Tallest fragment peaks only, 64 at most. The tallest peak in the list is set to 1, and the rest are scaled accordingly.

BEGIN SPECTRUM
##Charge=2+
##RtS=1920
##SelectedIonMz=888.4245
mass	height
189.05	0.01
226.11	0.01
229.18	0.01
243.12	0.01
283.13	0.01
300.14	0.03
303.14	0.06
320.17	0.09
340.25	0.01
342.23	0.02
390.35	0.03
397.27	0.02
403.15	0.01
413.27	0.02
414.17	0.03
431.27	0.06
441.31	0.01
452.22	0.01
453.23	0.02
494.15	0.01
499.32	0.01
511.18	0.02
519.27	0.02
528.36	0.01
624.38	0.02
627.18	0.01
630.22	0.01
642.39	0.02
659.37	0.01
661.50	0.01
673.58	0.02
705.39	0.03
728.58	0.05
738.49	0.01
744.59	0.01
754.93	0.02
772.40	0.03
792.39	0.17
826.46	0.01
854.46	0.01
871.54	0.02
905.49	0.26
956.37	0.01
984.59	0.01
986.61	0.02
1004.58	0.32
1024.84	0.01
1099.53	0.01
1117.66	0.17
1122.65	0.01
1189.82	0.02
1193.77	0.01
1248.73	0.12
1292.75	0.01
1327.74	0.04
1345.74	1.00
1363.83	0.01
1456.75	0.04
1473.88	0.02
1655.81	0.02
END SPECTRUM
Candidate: MGNQPMIVLSE(+57.02)ESQR, probability 80%; or MGNQPMIVLSEE(+57.02)SQR, probability 10%
The fragments leave the site open.
Observed mass: 1774.834 Da
Assignments for the leading candidate: y3 = 390.35, y4 = 519.27, y5 = 705.39, y6 = 792.39, y7 = 905.49, y8 = 1004.58, y9 = 1117.66, y10 = 1248.73, y11 = 1345.74, b3 = 303.14, b4 = 431.27, b7 = 772.40, b8 = 871.54, b9 = 984.59, y11-H2O = 1327.74, y12-H2O++ = 728.58, b4-NH3 = 414.17

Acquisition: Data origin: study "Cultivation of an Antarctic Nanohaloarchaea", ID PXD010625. The digesting enzyme was trypsin. Instrument for these spectra: Orbitrap Fusion Lumos. Fragment masses are of low resolution, good to about 0.5 m/z.